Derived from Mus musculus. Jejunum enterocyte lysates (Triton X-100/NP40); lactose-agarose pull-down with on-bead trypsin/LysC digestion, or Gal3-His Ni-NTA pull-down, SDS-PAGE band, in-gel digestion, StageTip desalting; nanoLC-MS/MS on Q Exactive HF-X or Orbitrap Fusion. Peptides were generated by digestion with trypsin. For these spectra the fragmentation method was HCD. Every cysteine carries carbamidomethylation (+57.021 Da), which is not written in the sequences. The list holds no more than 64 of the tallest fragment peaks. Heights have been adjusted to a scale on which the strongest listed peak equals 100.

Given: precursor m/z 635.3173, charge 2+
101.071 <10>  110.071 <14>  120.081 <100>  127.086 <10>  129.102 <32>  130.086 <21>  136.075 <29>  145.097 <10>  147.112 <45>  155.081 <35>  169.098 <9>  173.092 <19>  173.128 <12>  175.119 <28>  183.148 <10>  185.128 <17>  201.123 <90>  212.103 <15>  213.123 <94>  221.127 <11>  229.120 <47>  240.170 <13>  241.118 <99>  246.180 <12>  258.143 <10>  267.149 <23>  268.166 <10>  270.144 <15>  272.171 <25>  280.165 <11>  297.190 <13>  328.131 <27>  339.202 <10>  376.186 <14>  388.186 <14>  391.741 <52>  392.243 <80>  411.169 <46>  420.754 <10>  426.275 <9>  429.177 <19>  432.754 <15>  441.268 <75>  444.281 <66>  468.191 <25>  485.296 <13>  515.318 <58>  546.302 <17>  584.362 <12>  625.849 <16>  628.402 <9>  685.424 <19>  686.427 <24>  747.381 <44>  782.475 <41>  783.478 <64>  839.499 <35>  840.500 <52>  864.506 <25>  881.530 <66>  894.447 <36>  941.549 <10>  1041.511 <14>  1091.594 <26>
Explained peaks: y1 +K at 147.112, y6 at 747.381, y7 +F at 894.447, y8 +F at 1041.511, b2 +DL at 229.120, b3 +F at 376.186, y1-H2O at 129.102, y1-NH3 at 130.086, y2-NH3 at 258.143, a2 at 201.123, imm(Q) at 101.071, imm(F) at 120.081
Possible identities:
1. DLFFCQALQK (strong, 90%)
Calculated monoisotopic mass: 1268.6223 Da
Error: -1.8 ppm
Explained intensity: 24%
Backbone bonds with an ion: 4 of 9
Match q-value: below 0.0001